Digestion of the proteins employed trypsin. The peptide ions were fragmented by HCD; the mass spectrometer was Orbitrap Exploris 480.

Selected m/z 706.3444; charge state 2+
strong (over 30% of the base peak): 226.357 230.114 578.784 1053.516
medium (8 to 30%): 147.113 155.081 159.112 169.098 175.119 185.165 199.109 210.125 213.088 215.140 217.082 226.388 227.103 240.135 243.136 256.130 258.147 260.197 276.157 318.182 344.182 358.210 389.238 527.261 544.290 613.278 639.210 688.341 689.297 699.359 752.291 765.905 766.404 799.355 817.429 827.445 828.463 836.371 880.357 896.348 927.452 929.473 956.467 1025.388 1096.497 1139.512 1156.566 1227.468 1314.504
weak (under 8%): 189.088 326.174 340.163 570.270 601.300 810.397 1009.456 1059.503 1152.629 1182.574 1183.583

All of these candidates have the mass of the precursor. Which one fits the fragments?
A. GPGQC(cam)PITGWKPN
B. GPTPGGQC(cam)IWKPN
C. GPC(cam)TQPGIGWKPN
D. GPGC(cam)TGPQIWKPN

Choice B (GPTPGGQC(cam)IWKPN).

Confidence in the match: very strong
Marked peaks:
* 155.081 = b2
* 213.088 = y2-NH3
* 230.114 = y2
* 256.130 = b3
* 340.163 = int(PGGQ)
* 358.210 = y3
* 527.261 = y4-NH3
* 544.290 = y4
* 570.270 = y10-NH3^2
* 578.784 = y10^2
* 613.278 = int(PGGQC(cam)I)
* 1059.503 = y9
* 1156.566 = y10
* 1182.574 = b11
* 1183.583 = b11 iso1